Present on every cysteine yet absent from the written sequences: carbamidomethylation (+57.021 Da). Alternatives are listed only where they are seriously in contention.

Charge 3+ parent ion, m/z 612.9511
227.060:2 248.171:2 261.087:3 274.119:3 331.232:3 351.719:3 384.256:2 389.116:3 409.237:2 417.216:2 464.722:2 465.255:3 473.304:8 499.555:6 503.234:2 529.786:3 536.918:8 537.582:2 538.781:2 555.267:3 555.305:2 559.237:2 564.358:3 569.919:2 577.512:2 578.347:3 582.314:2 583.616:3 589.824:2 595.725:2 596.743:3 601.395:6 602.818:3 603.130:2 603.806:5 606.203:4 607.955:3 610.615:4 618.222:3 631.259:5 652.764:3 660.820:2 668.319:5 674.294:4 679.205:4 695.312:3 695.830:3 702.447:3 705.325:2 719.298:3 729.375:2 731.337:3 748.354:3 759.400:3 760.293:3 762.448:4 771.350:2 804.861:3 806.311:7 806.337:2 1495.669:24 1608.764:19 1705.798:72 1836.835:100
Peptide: MPLCEMEEDTKAALAK - confident
Modified residues: only the fixed ones | Monoisotopic mass: 1835.8467 Da | Error: -8.3 ppm | Share of listed intensity explained: 67% | Bond coverage: 10 of 15
Peak assignments: 331.232: y3 +LAK | 473.304: y5 +AA | 601.395: y6 +K | 702.447: y7 +T | 409.237: y8++ +D | 603.806: y11++ +MEE | 668.319: y12++ +E | 1495.669: y13 +C | 748.354: y13++ | 1608.764: y14 +L | 536.918: y14+++ | 1705.798: y15 +P | 631.259: b5 | 384.256: y4-H2O | 465.255: y9-NH3++ | 1836.835: parent | 760.293: internal PLCEME

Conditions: The digestion used trypsin.